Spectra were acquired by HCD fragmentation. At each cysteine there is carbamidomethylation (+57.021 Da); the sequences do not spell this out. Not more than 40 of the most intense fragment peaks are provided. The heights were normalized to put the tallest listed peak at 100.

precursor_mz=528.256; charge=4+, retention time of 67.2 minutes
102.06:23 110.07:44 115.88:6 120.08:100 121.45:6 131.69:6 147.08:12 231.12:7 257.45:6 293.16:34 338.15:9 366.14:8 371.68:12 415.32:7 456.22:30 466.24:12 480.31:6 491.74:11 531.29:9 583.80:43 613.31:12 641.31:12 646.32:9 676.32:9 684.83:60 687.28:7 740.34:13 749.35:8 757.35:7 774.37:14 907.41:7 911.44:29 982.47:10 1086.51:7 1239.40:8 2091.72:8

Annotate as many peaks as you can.
y_1 +Q	147.08
y_4 +RVE	531.29
y_5 +D	646.32
y_6 +Q	774.37
y_7 +H	911.44
y_7^2	456.22
y_8 +A	982.47
y_8^2	491.74
y_10^2 +LA	583.80
y_11^2 +D	641.31
y_12^2 +S	684.83
y_13^2 +E	749.35
b_4	466.24
b_5 +F	613.31
b_6^2 +E	371.68
y_6-NH3	757.35
y_12-NH3^2	676.32
y_13-H2O^2	740.34
internal HEA	338.15
imm. E	102.06
imm. H	110.07
imm. F	120.08

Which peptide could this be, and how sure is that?
KHEAFESDLAAHQDRVEQ 0.99

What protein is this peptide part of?
Alpha-actinin-1 (ACTN1, P12814), residues 436 to 453; number of other genes with the same peptide: 2.

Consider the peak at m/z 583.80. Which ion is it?
What appears at m/z 583.80 is y_10^2, namely the last 10 residues (LAAHQDRVEQ), charge 2+.

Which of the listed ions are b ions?
b4, b5 and b6.

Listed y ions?
y1, y4, y5, y6, y7, y8, y10, y11, y12 and y13.